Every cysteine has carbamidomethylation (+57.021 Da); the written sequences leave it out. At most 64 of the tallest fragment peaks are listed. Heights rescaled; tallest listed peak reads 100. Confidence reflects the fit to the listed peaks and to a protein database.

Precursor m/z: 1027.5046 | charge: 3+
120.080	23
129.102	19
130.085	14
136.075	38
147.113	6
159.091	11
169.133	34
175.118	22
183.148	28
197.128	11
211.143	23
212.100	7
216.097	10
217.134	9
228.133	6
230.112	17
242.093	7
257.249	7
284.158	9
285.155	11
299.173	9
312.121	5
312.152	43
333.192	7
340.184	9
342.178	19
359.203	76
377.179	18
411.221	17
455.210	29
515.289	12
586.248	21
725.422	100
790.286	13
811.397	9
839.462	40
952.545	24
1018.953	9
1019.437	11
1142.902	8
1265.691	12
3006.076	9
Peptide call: IMPIEDMPYDENGNPVDVVLNPLGVPSR
Confidence: strong, 90%
Error: -2.4 ppm; Intensity explained: 72%; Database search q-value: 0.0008
Fragment assignments:
- y1, 175.12
- y3, 359.20
- y5, 515.29
- y7, 725.42
- y8, 839.46
- y9, 952.55
- y12, 1265.69
- b3, 342.18
- a2, 217.13
- internal PV-CO, 169.13
- internal PI-CO, 183.15
- internal PV, 197.13
- internal PI, 211.14
- internal NP, 212.10
- internal LN, 228.13
- internal VPS, 284.16
- internal PVD, 312.15
- internal PIE, 340.18
- internal PVDV, 411.22
- internal PIED, 455.21
- internal PIEDM, 586.25
- imm(Y), 136.08

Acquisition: The peptides result from digestion with trypsin. Spectra from Q Exactive. Fragments with a clear isotope pattern were recalculated as singly charged ions.